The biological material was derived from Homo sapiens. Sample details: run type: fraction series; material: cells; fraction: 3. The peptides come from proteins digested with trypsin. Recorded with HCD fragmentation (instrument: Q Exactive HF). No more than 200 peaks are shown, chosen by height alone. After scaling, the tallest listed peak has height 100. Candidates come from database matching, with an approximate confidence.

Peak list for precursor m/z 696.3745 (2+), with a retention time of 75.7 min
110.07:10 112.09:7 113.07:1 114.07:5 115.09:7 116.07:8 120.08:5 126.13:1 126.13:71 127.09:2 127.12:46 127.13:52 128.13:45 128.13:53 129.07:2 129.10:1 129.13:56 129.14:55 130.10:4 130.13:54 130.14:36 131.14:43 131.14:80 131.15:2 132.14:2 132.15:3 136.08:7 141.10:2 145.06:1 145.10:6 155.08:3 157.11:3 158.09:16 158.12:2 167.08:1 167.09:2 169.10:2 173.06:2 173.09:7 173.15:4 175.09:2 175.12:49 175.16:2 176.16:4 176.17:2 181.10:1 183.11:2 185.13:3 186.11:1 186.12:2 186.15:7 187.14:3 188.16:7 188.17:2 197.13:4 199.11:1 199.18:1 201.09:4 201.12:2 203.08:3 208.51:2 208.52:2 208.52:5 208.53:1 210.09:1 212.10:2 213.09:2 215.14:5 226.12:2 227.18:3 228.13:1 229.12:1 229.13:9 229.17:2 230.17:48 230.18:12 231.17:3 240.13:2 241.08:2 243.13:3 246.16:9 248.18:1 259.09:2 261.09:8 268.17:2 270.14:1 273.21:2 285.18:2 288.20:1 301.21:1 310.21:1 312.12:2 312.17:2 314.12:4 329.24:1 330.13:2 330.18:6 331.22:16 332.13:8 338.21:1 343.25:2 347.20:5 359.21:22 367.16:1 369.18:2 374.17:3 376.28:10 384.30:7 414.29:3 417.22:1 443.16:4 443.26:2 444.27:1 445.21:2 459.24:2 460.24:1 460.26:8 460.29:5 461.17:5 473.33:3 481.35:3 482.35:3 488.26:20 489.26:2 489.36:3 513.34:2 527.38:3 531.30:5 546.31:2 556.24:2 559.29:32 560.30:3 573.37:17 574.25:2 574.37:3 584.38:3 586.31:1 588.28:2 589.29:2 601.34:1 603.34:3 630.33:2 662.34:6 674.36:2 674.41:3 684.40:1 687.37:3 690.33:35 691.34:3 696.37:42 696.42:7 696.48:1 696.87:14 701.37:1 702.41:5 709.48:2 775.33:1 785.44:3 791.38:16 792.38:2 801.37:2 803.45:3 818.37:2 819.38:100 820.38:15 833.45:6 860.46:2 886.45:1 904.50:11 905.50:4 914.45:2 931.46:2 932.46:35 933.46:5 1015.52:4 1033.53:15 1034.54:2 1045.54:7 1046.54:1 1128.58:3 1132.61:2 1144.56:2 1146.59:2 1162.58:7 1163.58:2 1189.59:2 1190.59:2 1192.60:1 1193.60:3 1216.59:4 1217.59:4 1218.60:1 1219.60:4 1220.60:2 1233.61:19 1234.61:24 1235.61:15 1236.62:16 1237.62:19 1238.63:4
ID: (tmt)-EEAMEILTAR [0.99]
PTMs: a TMT 6/10/11-plex tag on the N-terminus | Chemical formula: C56[13C]4H103N14[15N]O20S | Monoisotopic mass: 1390.7329 Da | Precursor mass error: +1.1 ppm | Matched intensity: 77% | Backbone bonds with an ion: 9 of 9 | Observed mass: 1390.734 Da | Residues whose order the peaks leave open: none
Peak annotations:
m/z 175.12: y1
m/z 246.16: y2
m/z 347.20: y3
m/z 460.29: y4
m/z 573.37: y5
m/z 702.41: y6
m/z 833.45: y7
m/z 904.50: y8
m/z 1033.53: y9
m/z 359.21: b1
m/z 488.26: b2
m/z 559.29: b3
m/z 690.33: b4
m/z 819.38: b5
m/z 932.46: b6
m/z 1045.54: b7
m/z 1146.59: b8
m/z 157.11: y1-H2O
m/z 158.09: y1-NH3
m/z 229.13: y2-NH3
m/z 330.18: y3-NH3
m/z 443.26: y4-NH3
m/z 684.40: y6-H2O
m/z 1015.52: y9-H2O
m/z 801.37: b5-H2O
m/z 914.45: b6-H2O
m/z 1128.58: b8-H2O
m/z 331.22: a1
m/z 460.26: a2
m/z 531.30: a3
m/z 662.34: a4
m/z 791.38: a5
m/z 687.37: p-H2O^2
m/z 696.37: p^2
m/z 145.10: int(TA-CO)
m/z 155.08: int(TA-H2O)
m/z 173.09: int(TA)
m/z 175.09: int(AM-CO)
m/z 187.14: int(LT-CO)
m/z 197.13: int(LT-H2O)
m/z 199.18: int(IL-CO)
m/z 201.09: int(EA)
m/z 203.08: int(AM)
m/z 215.14: int(LT)
m/z 227.18: int(IL)
m/z 243.13: int(EI)
m/z 261.09: int(ME)
m/z 314.12: int(EAM-H2O)
m/z 332.13: int(EAM)
m/z 374.17: int(MEI)
m/z 445.21: int(AMEI)
m/z 461.17: int(EAME)
m/z 112.09: Imm-R-NH3
m/z 230.17: intact tag
m/z 126.13: reporter ion
m/z 126.13: reporter ion
m/z 127.12: reporter ion
m/z 127.13: reporter ion
m/z 128.13: reporter ion
m/z 128.13: reporter ion
m/z 129.13: reporter ion
m/z 129.14: reporter ion
m/z 130.13: reporter ion
m/z 130.14: reporter ion
m/z 131.14: reporter ion
m/z 131.14: reporter ion
m/z 131.15: reporter ion
m/z 132.14: reporter ion 13C
m/z 132.15: reporter ion 13C
m/z 231.17: intact tag 13C
m/z 444.27: y4-NH3 13C
m/z 489.26: b2 13C
m/z 560.30: b3 13C
m/z 574.37: y5 13C
m/z 691.34: b4 13C
m/z 696.87: p^2 13C
m/z 792.38: a5 13C
m/z 820.38: b5 13C
m/z 905.50: y8 13C
m/z 933.46: b6 13C
m/z 1034.54: y9 13C
m/z 1046.54: b7 13C